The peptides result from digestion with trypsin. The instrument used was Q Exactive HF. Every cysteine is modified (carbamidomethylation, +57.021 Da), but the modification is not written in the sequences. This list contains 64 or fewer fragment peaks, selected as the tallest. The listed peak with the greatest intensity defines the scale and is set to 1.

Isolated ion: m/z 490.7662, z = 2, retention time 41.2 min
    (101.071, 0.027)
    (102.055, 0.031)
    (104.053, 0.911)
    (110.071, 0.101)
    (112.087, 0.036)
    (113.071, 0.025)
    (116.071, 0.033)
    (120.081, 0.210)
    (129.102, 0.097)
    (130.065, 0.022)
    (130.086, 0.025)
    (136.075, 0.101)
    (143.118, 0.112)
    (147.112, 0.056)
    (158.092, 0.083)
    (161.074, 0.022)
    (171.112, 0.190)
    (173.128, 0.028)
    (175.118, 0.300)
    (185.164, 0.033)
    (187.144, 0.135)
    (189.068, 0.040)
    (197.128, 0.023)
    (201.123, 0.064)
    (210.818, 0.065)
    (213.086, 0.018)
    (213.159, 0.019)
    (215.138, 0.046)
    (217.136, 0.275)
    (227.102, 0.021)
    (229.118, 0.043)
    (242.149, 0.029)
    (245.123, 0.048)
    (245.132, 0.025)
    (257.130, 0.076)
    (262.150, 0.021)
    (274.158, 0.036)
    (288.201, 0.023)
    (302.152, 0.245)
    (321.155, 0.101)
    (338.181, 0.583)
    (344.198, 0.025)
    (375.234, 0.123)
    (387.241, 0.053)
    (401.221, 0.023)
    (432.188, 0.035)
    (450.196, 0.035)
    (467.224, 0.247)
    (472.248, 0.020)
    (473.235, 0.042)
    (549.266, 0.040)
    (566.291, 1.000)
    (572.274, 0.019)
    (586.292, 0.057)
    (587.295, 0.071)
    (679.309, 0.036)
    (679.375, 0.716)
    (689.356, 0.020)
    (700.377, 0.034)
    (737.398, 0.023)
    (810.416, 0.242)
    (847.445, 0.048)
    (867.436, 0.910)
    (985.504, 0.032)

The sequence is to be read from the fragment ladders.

A neutral mass of 979.518 Da follows from the precursor at m/z 490.7662 with charge 2+.

Series: y; read from: C-terminus; start: water plus a proton (19.018):
y1 175.118: +156.100 = R
y2 338.181: +163.063 = Y
y3 467.224: +129.043 = E
y4 566.291: +99.067 = V
y5 679.375: +113.084 = L/I
y6 810.416: +131.041 = M
y7 867.436: +57.020 = G
From the final y ion to the whole peptide (MH+): 113.09 = L/I

b-ion series, N-terminus onward, starting at 1.007 (a proton):
b2 171.112: +170.105 = a gap that may be A + V, or G + L/I (this step gives no order)
b3 302.152: +131.040 = M

LGMIVEYR, calculated mass 979.516 Da, is the peptide that was matched. The mass differences alone cannot distinguish L from I.

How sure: high
Fragment matches:
  102.055 Imm-E
  104.053 Imm-M
  112.087 Imm-R-NH3
  136.075 Imm-Y
  143.118 a2
  158.092 y1-NH3
  161.074 int GM-CO
  171.112 b2
  175.118 y1
  185.164 int IV-CO
  189.068 int GM
  201.123 int VE-CO
  213.159 int IV
  217.136 int MI-CO
  229.118 int VE
  245.132 int MI
  274.158 a3
  302.152 b3
  321.155 y2-NH3
  338.181 y2
  344.198 int MIV
  401.221 int GMIV
  450.196 y3-NH3
  467.224 y3
  549.266 y4-NH3
  566.291 y4
  679.375 y5
  810.416 y6
  867.436 y7